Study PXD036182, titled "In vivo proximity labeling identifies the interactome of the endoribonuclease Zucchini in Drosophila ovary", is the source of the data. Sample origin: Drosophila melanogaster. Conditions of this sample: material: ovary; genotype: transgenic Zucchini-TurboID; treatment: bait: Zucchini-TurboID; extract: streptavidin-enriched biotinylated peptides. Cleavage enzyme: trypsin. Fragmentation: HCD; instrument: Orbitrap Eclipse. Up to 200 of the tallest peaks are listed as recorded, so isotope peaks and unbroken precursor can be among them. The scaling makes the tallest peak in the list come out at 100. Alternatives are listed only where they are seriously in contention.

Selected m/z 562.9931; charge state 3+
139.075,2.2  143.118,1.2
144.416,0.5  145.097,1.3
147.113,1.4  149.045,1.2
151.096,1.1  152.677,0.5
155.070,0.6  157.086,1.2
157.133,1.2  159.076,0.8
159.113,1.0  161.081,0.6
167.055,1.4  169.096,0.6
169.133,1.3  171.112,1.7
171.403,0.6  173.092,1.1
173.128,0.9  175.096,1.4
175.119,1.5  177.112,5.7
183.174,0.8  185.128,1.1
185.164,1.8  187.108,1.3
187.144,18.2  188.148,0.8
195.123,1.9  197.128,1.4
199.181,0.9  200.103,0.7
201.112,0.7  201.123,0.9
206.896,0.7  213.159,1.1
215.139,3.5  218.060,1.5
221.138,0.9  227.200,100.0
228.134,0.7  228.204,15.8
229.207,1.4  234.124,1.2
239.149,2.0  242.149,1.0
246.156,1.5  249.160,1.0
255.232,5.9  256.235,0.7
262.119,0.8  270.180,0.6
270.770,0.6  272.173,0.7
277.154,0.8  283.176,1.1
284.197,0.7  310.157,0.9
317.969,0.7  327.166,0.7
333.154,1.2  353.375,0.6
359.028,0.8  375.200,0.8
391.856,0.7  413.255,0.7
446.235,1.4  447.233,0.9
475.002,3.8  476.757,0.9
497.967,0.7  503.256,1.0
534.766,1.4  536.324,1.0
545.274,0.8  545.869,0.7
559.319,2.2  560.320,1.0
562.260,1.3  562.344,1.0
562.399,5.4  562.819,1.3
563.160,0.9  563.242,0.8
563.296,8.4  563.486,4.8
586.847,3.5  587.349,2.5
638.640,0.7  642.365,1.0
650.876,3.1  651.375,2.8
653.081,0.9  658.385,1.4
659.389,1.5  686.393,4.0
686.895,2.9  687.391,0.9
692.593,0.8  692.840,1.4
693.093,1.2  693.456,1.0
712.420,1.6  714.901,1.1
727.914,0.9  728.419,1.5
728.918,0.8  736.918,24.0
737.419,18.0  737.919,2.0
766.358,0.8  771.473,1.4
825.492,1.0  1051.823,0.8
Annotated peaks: 175.119 y1, 272.173 y2, 712.420 y7, 413.255 y8^2, 536.324 y10^2, 586.847 y11^2, 650.876 y12^2, 686.393 y13^2, 736.918 y14^2, 215.139 b2, 642.365 y12-17^2, 727.914 y14-18^2, 197.128 b2-18, 187.144 a2, 228.134 internal-AVG, 284.197 internal-VIA, 188.148 a2 13C, 587.349 y11^2 13C, 651.375 y12^2 13C, 686.895 y13^2 13C, 687.391 y13^2 13C2, 728.419 y14-18^2 13C, 728.918 y14-18^2 13C2, 737.419 y14^2 13C, 737.919 y14^2 13C2
Best match: TITAQTFVIAVGGRPR [0.90]
PTMs: none | Chemical formula: C75H127N23O21 | Monoisotopic mass: 1685.9577 Da | Mass error: -0.1 ppm | Share of listed intensity explained: 29% | Backbone bonds with an ion: 9 of 15 | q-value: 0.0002 | Protein: Thioredoxin reductase 1, mitochondrial (Trxr1, P91938)